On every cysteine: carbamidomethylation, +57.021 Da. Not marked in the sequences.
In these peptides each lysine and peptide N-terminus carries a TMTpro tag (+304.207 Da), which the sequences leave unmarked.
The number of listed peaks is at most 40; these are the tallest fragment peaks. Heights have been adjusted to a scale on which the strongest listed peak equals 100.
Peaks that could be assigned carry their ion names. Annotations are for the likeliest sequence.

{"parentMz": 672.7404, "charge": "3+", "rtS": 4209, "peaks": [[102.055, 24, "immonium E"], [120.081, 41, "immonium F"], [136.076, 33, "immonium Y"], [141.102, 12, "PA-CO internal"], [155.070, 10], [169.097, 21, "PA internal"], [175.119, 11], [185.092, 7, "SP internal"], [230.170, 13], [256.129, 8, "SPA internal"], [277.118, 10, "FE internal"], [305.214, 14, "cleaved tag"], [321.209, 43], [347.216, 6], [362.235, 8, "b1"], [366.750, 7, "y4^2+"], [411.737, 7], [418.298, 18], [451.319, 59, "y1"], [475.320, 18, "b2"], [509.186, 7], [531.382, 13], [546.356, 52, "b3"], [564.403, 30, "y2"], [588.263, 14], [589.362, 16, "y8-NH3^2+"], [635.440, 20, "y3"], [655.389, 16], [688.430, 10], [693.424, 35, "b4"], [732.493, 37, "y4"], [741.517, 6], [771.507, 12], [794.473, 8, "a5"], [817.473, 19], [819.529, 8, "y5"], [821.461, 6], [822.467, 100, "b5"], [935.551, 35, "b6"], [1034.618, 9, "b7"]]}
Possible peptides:
  GLAFELVYSPAIK [0.99]
Modifications: only the fixed ones | Formula: C84[13C]14H156N16[15N]4O24 | Calculated monoisotopic mass: 2015.1952 Da | Error: +2.0 ppm | Explained intensity: 74% | Protein: Ribonuclease P protein subunit p30 (RPP30, P78346) | Taxon: Homo sapiens | Precursor neutral mass: 2015.199 Da | Residues the ladder does not order: none

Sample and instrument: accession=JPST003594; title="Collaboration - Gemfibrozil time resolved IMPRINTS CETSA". The sample derives from Homo sapiens. Recorded for this sample: strain: PC3; fraction: 18. Digestion: trypsin. MS2 spectra: HCD, acquired on Q Exactive.